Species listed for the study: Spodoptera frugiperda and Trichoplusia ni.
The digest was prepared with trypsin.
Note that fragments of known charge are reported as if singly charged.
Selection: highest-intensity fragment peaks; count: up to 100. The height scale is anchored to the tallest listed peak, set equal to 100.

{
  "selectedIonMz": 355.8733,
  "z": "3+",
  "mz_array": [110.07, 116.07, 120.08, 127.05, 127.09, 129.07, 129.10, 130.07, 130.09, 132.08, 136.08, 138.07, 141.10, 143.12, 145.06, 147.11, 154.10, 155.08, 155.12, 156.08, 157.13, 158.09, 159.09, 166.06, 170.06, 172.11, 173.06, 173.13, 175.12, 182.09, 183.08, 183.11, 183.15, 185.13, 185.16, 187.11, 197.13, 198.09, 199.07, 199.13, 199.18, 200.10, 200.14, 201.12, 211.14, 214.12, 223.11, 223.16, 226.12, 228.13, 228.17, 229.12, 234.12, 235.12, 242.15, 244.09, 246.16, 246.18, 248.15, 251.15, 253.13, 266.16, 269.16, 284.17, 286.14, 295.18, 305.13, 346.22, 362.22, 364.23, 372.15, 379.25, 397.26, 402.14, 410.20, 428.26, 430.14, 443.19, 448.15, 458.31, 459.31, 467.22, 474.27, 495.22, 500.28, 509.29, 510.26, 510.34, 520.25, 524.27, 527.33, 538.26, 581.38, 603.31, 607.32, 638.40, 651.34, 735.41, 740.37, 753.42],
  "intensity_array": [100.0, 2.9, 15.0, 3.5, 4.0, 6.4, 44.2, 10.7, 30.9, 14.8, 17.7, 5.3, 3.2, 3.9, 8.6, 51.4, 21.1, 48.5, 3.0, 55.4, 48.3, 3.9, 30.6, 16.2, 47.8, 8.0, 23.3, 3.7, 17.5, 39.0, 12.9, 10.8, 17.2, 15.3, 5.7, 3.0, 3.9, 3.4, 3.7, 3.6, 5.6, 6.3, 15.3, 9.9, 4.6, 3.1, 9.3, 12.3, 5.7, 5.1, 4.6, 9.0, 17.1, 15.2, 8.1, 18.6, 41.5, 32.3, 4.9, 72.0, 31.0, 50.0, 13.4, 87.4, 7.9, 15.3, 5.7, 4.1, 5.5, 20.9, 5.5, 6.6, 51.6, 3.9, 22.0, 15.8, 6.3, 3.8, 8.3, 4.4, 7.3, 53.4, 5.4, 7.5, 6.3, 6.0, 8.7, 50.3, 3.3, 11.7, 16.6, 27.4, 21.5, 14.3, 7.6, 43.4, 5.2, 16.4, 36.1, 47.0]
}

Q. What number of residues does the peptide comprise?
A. Peptide length = 10 residues.

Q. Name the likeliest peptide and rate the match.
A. QAIDGALLHK
Estimated confidence: firm
Next best: none in contention

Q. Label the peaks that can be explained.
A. 147.11: y(1), 284.17: y(2), 397.26: y(3), 199.13: y(3)++, 510.34: y(4), 581.38: y(5), 638.40: y(6), 753.42: y(7), 200.10: b(2), 129.10: y(1)-H2O, 130.09: y(1)-NH3, 266.16: y(2)-H2O, 379.25: y(3)-H2O, 735.41: y(7)-H2O, 182.09: b(2)-H2O, 183.08: b(2)-NH3, 295.18: b(3)-H2O, 410.20: b(4)-H2O, 467.22: b(5)-H2O, 538.26: b(6)-H2O, 651.34: b(7)-H2O, 172.11: a(2), 242.15: internal GAL, 244.09: internal DGA, 286.14: internal IDG, 364.23: internal LLH, 110.07: H immonium

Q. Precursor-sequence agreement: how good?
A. The calculated m/z comes out at 355.8732, for an error of +0.2 ppm.

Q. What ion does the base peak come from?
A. m/z 110.07 = H immonium; the immonium ion of histidine.

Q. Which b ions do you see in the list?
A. b2.

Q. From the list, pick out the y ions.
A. y1, y2, y3, y4, y5, y6 and y7.